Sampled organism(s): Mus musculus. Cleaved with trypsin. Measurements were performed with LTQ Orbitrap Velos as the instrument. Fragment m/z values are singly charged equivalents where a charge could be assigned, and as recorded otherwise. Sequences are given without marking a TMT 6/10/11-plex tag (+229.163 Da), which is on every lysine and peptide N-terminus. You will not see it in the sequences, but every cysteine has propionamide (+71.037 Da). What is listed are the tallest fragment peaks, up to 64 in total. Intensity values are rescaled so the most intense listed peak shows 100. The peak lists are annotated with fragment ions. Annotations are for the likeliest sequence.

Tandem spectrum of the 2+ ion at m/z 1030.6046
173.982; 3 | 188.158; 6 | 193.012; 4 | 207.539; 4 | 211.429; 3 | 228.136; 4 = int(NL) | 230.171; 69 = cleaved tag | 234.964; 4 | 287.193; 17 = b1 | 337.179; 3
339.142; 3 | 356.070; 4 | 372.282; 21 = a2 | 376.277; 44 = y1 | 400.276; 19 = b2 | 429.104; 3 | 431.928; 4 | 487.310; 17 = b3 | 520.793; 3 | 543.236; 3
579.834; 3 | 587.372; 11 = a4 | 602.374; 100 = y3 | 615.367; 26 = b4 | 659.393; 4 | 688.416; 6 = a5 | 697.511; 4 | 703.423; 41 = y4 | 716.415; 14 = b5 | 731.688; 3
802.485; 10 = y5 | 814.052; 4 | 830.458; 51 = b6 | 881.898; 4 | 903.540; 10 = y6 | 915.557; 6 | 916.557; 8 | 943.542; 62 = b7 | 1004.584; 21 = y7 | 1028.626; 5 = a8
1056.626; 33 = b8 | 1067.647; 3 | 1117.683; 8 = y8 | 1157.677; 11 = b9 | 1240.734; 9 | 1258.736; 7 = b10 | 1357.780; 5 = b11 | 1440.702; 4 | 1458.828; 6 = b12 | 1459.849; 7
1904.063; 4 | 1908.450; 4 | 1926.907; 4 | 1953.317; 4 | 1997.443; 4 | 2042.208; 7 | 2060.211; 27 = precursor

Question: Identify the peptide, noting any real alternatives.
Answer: {"GISQTNLITTVTPEK": 0.99}

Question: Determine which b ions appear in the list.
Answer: b1, b2, b3, b4, b5, b6, b7, b8, b9, b10, b11 and b12.

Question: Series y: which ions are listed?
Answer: y1, y3, y4, y5, y6, y7 and y8.

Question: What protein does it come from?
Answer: Band 4.1-like protein 3 (Epb41l3, Q9WV92), residues 484 to 498 (other genes whose proteins hold it: 1).